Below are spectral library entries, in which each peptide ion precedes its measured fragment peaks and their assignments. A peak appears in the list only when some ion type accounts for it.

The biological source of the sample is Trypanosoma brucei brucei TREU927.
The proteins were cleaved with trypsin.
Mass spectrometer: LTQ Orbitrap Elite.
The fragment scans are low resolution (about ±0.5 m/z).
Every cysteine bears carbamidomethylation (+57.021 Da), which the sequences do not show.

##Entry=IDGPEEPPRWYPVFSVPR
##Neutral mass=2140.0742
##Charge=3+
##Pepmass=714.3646
# mz|Relative|Ion
751.19|1000|y12^2+
957.27|562|y16^2+
801.51|372|y7
638.63|366|y16^3+
605.34|262|y5
1014.81|257|y17^2+
671.07|253|b11^2+
662.07|236|b11-H2O^2+
619.47|205|y15^3+
815.76|195|y13^2+
802.48|121|y7 M+1
928.77|112|y15^2+
641.41|111|b6
401.32|104|y7^2+
880.18|75|y14^2+
606.40|48|y5 M+1
458.29|40|y4
623.36|39|b6-H2O
1340.75|35|b11
842.73|35|b14^2+
704.61|31|y6
642.38|26|b6 M+1
459.39|16|y4 M+1
1341.66|15|b11 M+1
P(correct): 0.99

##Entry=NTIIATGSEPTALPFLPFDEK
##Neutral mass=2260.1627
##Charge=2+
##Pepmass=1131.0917
# mz|Relative|Ion
992.56|1000|y8
1374.78|452|y12
993.52|370|y8 M+1
635.32|370|y5
1269.70|326|b13
1375.77|295|y12 M+1
1251.75|224|b13-H2O
1626.93|179|b16
1105.64|161|y9
1270.76|123|b13 M+1
636.32|108|y5 M+1
1627.94|97|b16 M+1
1609.03|91|b16-H2O
869.56|88|b9-H2O
748.45|82|y6
1648.92|80|y15 M+1
887.44|79|b9
1647.87|71|y15
1106.73|67|y9 M+1
1513.89|51|b15
1156.73|50|b12
1503.83|47|y13
1176.75|35|y10
1590.98|34|y14
1139.70|29|b12-NH3
1591.94|29|y14 M+1
749.38|28|y6 M+1
1749.96|27|y16 M+1
1748.95|25|y16
910.57|23|y17^2+
1514.93|20|b15 M+1
888.52|19|b9 M+1
1177.74|16|y10 M+1
P(correct): 0.99

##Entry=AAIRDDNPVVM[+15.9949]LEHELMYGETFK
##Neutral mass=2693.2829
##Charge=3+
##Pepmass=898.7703
# mz|Relative|Ion
1117.68|1000|y9
1254.71|992|y10
871.86|947|y14^2+
988.66|798|y8
1051.69|778|b10
756.48|738|b7
976.24|733|b17^2+
875.51|681|y7
1052.75|627|b10 M+1
642.44|559|b6
1027.25|431|y17^2+
989.62|418|y8 M+1
744.55|359|y6
1440.81|349|b13
789.63|349|b14^2+
581.45|339|y5
1274.84|329|b22^2+
1383.83|267|y11
1118.64|263|y9 M+1
1198.72|221|b11
1496.82|207|y12
1255.73|192|y10 M+1
P(correct): 0.99

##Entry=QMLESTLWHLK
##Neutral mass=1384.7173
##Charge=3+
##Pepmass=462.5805
# mz|Relative|Ion
563.96|1000|b9^2+ or y9^2+
442.68|749|y7^2+
583.36|571|y4
373.34|279|b3
147.16|176|y1
397.36|146|y3
584.37|142|y4 M+1
P(correct): 0.99

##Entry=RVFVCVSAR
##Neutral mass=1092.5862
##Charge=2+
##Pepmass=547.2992
# mz|Relative|Ion
538.00|1000|p-H2O^2+
937.54|471|y8
838.45|344|y7
175.13|263|y1
848.49|223|b7
761.39|195|b6
839.44|171|y7 M+1
938.51|146|y8 M+1
502.38|142|b4
733.44|142|a6
316.18|127|y3-NH3
891.54|119|a8
691.43|118|y6
662.35|92|b5
432.31|92|y4
592.34|87|y5
575.30|80|y5-NH3
403.26|75|b3
762.29|73|b6 M+1
849.49|65|b7 M+1
P(correct): 0.99

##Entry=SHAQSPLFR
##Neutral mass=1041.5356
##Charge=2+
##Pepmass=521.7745
# mz|Relative|Ion
512.50|1000|p-H2O^2+
818.47|389|y7
225.04|309|b2
819.44|131|y7 M+1
747.42|113|y6
619.37|101|y5
296.13|84|b3
175.09|65|y1
511.37|64|b5
268.16|64|a3
532.31|62|y4
424.19|47|b4
868.52|47|b8
278.11|43|b3-H2O
748.43|42|y6 M+1
620.43|26|y5 M+1
533.34|17|y4 M+1
869.60|15|b8 M+1
P(correct): 0.99